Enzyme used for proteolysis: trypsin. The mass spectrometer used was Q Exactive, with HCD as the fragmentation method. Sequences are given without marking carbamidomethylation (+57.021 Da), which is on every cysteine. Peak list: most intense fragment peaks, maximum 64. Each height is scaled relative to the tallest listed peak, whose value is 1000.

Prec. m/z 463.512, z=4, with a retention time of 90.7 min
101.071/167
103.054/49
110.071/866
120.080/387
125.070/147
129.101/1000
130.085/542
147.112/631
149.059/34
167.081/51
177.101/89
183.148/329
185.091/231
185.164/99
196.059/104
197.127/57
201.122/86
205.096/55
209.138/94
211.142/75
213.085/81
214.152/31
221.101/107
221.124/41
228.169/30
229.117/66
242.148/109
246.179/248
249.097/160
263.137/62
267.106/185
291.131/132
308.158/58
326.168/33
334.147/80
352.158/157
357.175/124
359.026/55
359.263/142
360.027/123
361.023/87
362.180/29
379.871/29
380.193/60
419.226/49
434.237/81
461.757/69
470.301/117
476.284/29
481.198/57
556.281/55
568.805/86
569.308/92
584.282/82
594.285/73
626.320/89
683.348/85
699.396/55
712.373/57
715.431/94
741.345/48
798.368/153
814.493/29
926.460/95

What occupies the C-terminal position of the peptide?
K, that is, lysine.

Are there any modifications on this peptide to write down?
Modifications to report: none.

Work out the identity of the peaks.
147.112 (y1), 246.179 (y2), 359.263 (y3), 715.431 (y6), 814.493 (y7), 476.284 (y8^2), 699.396 (y12^2), 213.085 (b2), 326.168 (b3), 568.805 (b10^2), 626.320 (b11^2), 129.101 (y1-H2O), 130.085 (y1-NH3), 228.169 (y2-H2O), 470.301 (y4-NH3), 308.158 (b3-H2O), 185.091 (a2), 177.101 (GF-CO internal), 183.148 (PI-CO internal), 201.122 (DL-CO internal), 205.096 (GF internal), 211.142 (PI internal), 214.152 (LQ-CO internal), 229.117 (DL internal), 242.148 (LQ internal), 249.097 (EH-H2O internal), 267.106 (EH internal), 352.158 (HVD internal), 357.175 (DLQ internal), 362.180 (LEH-H2O internal), 380.193 (LEH internal), 481.198 (EHVD internal), 101.071 (imm. Q), 110.071 (imm. H), 120.080 (imm. F), 569.308 (b10^2 isotope)

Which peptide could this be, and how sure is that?
1. DPIKGFLEHVDLQLVK	0.99

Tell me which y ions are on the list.
y1, y2, y3, y6, y7, y8 and y12.